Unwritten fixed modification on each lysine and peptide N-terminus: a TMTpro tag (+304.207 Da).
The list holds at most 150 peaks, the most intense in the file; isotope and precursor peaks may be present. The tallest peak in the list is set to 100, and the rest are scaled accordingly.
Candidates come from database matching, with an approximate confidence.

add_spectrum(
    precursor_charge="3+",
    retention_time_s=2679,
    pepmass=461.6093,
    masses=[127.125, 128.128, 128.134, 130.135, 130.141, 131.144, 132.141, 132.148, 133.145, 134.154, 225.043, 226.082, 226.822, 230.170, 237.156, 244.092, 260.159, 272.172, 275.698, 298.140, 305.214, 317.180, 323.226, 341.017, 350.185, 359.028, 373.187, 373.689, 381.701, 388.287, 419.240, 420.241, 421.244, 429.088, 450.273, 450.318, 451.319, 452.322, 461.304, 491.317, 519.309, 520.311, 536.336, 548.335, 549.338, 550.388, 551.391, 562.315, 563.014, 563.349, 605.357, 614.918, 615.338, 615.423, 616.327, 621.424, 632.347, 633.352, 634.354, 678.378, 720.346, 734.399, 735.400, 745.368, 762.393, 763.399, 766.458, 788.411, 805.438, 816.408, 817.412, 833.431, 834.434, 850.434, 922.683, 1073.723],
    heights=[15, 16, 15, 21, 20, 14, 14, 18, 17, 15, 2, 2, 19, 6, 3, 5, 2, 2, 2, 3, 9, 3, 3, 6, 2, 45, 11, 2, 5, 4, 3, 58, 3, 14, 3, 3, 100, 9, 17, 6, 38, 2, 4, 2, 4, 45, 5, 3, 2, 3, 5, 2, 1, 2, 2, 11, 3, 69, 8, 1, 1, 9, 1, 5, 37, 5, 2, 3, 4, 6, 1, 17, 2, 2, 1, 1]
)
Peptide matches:
1. DVNEAVK, probability 0.99
Modifications: only the fixed ones | Molecular formula: C48[13C]14H105N11[15N]4O19 | Precursor error: -0.1 ppm | Intensity explained: 76% | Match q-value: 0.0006 | Taxon: Bdellovibrio bacteriovorus
Interpreted peaks: 451.32 y(1); 633.35 b(3); 420.24 b(1); 550.39 y(2); 519.31 b(2); 762.39 b(4); 130.14 tag reporter; 130.14 tag reporter; 132.15 tag reporter; 133.15 tag reporter; 833.43 b(5); 128.13 tag reporter; 128.13 tag reporter; 127.13 tag reporter; 134.15 tag reporter; 132.14 tag reporter; 131.14 tag reporter; 621.42 y(3); 305.21 cleaved tag; 734.40 a(4); 452.32 y(1) 13C; 634.35 b(3) 13C; 816.41 b(5)-NH3; 491.32 a(2); 763.40 b(4) 13C; 745.37 b(4)-NH3; 551.39 y(2) 13C; 605.36 a(3); 244.09 internal NE; 805.44 a(5); 421.24 b(1) 13C; 520.31 b(2) 13C; 226.08 internal NE-H2O; 275.70 y(2)++; 834.43 b(5) 13C; 616.33 b(3)-NH3; 735.40 a(4) 13C; 615.34 b(3)-H2O; 817.41 b(5)-NH3 13C

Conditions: The sample was taken from Bdellovibrio bacteriovorus HD100. Recorded for this sample: strain: HD100 and K-12 MG1655; material: cell pellet; genotype: wild type; medium: Ca/HEPES buffer. Enzyme used for proteolysis: trypsin. Instrument used: Orbitrap Fusion Lumos.